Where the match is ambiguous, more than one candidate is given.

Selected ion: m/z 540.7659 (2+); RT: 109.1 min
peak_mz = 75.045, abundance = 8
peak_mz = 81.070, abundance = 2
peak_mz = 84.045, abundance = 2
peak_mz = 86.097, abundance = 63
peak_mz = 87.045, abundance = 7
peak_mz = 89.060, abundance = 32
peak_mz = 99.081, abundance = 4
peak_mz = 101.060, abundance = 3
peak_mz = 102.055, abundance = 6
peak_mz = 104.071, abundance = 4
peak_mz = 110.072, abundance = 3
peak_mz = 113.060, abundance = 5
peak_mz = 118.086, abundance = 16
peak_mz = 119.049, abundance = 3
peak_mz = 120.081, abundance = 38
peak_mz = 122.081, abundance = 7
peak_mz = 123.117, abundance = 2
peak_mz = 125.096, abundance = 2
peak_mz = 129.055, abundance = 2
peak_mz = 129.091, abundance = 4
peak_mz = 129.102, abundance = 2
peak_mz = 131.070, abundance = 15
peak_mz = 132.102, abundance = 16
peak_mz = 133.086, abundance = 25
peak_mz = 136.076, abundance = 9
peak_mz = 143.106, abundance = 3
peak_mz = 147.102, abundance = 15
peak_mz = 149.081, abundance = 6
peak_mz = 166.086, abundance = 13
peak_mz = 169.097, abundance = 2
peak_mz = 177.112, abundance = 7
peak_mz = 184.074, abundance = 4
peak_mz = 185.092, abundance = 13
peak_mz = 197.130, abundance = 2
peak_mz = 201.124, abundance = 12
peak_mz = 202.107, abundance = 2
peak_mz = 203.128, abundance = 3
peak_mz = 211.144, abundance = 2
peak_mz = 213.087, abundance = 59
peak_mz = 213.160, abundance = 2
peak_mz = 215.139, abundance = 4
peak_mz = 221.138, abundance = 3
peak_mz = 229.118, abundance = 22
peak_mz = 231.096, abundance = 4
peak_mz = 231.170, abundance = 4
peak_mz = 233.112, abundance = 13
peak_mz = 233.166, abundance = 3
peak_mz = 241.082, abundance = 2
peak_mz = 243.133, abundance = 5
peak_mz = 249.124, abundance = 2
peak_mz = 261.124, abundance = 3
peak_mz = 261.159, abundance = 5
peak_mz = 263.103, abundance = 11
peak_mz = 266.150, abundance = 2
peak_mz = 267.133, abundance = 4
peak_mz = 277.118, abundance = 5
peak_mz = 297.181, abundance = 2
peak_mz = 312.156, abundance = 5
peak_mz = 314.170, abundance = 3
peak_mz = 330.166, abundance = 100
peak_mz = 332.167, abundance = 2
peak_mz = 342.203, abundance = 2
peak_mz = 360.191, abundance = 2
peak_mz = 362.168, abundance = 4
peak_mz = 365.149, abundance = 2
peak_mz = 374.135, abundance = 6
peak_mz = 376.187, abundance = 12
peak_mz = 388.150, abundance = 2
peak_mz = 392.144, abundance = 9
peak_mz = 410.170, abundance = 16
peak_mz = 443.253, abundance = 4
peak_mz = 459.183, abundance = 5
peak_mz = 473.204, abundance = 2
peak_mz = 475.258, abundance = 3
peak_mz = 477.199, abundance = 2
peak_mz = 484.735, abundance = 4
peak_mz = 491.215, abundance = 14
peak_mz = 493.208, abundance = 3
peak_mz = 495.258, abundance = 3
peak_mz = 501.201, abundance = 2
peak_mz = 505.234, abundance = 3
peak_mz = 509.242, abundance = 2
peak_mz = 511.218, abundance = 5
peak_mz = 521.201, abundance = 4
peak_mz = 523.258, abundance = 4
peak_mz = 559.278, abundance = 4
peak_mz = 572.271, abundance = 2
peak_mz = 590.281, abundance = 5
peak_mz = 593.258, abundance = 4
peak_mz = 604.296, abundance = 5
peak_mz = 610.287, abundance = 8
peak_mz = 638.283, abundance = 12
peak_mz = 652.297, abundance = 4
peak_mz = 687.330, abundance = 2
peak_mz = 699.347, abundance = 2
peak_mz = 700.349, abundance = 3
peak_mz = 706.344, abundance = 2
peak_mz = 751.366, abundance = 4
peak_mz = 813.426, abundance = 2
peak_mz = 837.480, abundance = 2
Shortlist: {"VEFDFIPDV": "almost certain"}
Monoisotopic mass: 1079.5175 Da
Share of listed intensity explained: 46%
Cleavages seen: 7 of 8
Source protein: Phosphoserine aminotransferase (PSAT1, Q9Y617)
Residues: 160-168
Peak annotations: 330.17 (y3), 86.10 (immonium L/I), 120.08 (immonium F), 229.12 (b2), 118.09 (y1), 410.17 (internal FDF), 491.22 (b4), 233.11 (y2), 201.12 (a2), 638.28 (b5), 376.19 (b3), 392.14 (internal EFD), 610.29 (a5), 374.14 (internal EFD-H2O), 102.06 (immonium E), 312.16 (y3-H2O), 523.26 (internal FDFI), 751.37 (b6), 443.25 (y4), 84.05 (immonium E-H2O), 473.20 (b4-H2O), 687.33 (y6-H2O)

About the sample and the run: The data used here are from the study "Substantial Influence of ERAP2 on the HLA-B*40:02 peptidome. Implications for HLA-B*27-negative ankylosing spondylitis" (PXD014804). Sample species: Homo sapiens. Sample details: strain: HMy2.C1R transfected with HLA-B*40:02; material: B lymphoblastoid cells; extract: HLA class I-bound peptides (W6/32 immunoaffinity, acid elution). Take into account that no protease digestion was applied to these peptides. Run on Q Exactive, fragmented with HCD.